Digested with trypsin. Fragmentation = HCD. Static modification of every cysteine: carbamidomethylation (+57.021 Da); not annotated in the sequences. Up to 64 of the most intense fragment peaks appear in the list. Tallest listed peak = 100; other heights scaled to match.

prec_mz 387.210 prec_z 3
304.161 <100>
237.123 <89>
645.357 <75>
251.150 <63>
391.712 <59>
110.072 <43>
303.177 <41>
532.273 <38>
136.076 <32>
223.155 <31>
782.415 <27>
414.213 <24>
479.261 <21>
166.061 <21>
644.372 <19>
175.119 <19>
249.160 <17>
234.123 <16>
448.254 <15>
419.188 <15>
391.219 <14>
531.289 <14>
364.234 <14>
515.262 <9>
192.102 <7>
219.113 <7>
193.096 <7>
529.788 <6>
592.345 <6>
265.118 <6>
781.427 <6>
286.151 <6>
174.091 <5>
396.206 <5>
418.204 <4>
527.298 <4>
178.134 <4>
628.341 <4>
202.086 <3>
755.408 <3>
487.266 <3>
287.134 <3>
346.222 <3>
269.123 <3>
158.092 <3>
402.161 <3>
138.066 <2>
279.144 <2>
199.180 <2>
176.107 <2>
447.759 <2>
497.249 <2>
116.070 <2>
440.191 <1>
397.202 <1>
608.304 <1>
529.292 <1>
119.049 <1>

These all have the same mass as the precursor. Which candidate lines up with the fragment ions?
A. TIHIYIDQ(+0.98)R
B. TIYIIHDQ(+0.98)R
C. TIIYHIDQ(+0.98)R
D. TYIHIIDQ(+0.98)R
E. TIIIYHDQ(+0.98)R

D, which is TYIHIIDQ(+0.98)R. b and y ions matched to peaks: 6 for A, 6 for B, 6 for C, 12 for D and 4 for E.

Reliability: confident, 99%
Fragment assignments:
y1	175.119
y2	304.161
y3	419.188
y4	532.273
y5	645.357
y6	782.415
y6^2+	391.712
y7^2+	448.254
y8^2+	529.788
b2	265.118
b4	515.262
b5	628.341
y1-NH3	158.092
y2-H2O	286.151
y2-NH3	287.134
y3-NH3	402.161
b4-H2O	497.249
a2	237.123
a4	487.266
internal IH-CO	223.155
internal IH	251.150
internal IHI	364.234
internal YIH	414.213
internal HIID	479.261
internal YIHI	527.298
immonium H	110.072
immonium Y	136.076